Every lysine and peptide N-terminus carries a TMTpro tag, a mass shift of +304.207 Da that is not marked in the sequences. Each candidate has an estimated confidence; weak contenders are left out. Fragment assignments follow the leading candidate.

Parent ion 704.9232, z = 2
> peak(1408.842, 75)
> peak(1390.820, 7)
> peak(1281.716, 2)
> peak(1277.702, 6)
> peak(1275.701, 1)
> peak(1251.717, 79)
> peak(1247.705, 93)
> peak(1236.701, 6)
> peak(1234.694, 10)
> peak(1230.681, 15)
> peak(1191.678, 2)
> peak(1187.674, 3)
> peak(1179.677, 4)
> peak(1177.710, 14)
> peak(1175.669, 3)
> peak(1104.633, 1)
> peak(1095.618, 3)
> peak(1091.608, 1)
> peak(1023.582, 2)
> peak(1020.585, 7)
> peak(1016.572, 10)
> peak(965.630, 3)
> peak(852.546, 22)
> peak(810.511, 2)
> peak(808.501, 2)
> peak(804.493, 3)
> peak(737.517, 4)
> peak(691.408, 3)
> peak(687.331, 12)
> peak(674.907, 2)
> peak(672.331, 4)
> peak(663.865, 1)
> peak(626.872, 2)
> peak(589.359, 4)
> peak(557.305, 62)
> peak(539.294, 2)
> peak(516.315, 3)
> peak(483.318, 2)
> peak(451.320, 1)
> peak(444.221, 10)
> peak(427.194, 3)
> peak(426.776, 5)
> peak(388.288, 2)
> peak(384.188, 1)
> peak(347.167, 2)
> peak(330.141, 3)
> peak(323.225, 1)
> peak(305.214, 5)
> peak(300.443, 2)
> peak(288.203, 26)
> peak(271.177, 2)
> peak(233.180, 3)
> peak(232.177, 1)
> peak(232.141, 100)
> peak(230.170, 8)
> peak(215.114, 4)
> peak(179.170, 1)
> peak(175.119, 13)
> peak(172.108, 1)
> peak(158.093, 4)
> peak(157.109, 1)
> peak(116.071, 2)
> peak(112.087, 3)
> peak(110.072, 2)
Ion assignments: 175.119 = y1; 232.141 = y2; 347.167 = y3; 444.221 = y4; 557.305 = y5; 672.331 = y6; 737.517 = b1; 852.546 = b2; 965.630 = b3; 1177.710 = b5; 589.359 = b5^2; 157.109 = y1-H2O; 158.093 = y1-NH3; 215.114 = y2-NH3; 330.141 = y3-NH3; 427.194 = y4-NH3; 539.294 = y5-H2O; 1408.842 = p; 112.087 = imm. R-NH3; 305.214 = intact tag
Leading candidate: KDLPDGR (very strong, 99%)
Modified residues: only the fixed ones
Chemical formula: C49[13C]14H107N13[15N]4O18
Monoisotopic mass: 1407.8331 Da
Mass error: -0.9 ppm
Intensity explained: 49%
Backbone bonds with an ion: 6 of 6
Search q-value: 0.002
Protein match: Titin (TTN, Q8WZ42)
Location: 25569-25575
Measured neutral mass: 1407.832 Da
Order not shown by the fragments: none

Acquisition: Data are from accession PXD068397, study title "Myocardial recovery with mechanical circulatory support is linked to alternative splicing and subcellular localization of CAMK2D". Species: Homo sapiens. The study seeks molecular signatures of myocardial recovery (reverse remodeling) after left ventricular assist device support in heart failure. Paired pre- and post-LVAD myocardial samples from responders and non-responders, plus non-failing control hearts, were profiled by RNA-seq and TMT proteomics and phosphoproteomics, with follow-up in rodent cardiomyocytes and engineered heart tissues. The proteins were cleaved with trypsin. Instrument | Q Exactive HF-X. Processing: isotope clusters collapsed and converted to charge 1; other peaks left as measured.